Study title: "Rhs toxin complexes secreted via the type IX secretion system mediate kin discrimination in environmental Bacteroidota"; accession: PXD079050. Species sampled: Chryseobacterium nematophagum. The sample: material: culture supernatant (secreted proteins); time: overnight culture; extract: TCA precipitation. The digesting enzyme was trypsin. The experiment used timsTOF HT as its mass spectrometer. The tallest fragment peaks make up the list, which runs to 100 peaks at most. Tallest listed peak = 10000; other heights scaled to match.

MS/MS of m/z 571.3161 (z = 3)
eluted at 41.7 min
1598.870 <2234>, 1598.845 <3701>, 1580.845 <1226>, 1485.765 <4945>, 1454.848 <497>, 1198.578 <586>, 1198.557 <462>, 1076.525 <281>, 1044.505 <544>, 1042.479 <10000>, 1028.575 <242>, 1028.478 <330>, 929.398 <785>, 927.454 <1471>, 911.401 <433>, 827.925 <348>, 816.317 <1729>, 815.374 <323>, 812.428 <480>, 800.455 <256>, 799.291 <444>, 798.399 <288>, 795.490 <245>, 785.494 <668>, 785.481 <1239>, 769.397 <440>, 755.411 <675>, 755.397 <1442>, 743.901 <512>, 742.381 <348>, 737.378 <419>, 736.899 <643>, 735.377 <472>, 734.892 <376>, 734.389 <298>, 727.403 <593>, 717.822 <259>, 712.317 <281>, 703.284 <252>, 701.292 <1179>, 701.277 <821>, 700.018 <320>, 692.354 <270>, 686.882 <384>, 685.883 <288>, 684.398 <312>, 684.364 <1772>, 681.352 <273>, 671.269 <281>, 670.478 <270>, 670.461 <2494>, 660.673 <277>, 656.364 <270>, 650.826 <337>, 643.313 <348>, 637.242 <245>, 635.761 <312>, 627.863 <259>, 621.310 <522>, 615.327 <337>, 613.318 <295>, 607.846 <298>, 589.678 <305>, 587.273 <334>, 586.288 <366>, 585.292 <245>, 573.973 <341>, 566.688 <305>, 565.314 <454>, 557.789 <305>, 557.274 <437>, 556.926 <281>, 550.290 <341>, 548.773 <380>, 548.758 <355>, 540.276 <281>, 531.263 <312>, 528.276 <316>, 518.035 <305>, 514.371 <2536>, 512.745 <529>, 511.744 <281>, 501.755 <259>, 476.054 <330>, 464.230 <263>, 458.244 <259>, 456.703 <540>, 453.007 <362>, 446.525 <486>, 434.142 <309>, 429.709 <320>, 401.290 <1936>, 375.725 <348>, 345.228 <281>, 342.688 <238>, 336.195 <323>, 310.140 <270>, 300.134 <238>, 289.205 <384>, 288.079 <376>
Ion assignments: 401.290 y3 | 514.371 y4 | 670.461 y6 | 785.494 y7 | 1028.575 y10 | 685.883 y13(2+) | 1485.765 y14 | 1598.845 y15 | 684.364 b6 | 342.688 b6(2+) | 755.411 b7 | 812.428 b8 | 927.454 b9 | 464.230 b9(2+) | 1042.479 b10 | 1198.578 b12 | 734.389 y14-H2O(2+) | 1580.845 y15-H2O | 512.745 b10-H2O(2+) | 565.314 precursor-H2O(3+) | 734.892 y14-H2O(2+) isotope
Call: ILDRGEAGDN[+0.9840]VGLLLR
Chance of being right: 99%
Modifications: deamidation on N10 | Molecular formula: C73H126N22O25 | Monoisotopic mass: 1710.9264 Da | Precursor mass error: +0.0 ppm | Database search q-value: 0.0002 | Taxon: Chryseobacterium nematophagum | Measured neutral mass: 1710.926 Da | Order taken from the database: R4-E6, V11-G12, L14-R16